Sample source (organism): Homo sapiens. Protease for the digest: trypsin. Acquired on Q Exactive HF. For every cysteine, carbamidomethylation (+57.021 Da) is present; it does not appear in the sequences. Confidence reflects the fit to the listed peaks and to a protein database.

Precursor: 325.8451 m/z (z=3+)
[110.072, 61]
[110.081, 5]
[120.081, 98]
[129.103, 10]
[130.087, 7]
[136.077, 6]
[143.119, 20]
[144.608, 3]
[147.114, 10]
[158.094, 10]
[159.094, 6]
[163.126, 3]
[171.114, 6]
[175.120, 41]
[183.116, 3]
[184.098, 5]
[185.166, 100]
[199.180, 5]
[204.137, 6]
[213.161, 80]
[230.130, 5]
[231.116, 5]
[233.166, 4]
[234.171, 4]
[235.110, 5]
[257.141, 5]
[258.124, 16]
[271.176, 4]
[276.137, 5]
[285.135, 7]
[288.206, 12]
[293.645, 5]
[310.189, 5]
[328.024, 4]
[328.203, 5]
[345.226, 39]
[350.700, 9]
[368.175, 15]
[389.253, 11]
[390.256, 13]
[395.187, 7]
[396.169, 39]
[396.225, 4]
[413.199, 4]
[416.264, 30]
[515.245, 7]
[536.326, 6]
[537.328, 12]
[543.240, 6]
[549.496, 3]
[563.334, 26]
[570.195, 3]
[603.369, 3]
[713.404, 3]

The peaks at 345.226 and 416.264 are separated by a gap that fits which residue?
Between the peaks lies a gap of 71.038, matching alanine (A), for which the residue mass is 71.037.

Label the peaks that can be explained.
110.072	imm. H
120.081	imm. F
143.119	internal GI-CO
144.608	y(2)++
158.094	y(1)-NH3
171.114	internal GI
175.120	y(1)
257.141	internal FH-CO
258.124	b(2)-H2O
271.176	y(2)-NH3
276.137	b(2)
285.135	internal FH
288.206	y(2)
328.203	y(3)-NH3
345.226	y(3)
350.700	y(6)++
395.187	b(3)-H2O
396.169	b(3)-NH3
413.199	b(3)
416.264	y(4)
543.240	b(4)-NH3
563.334	y(5)

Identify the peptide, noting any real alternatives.
QFHFAGIR - 99%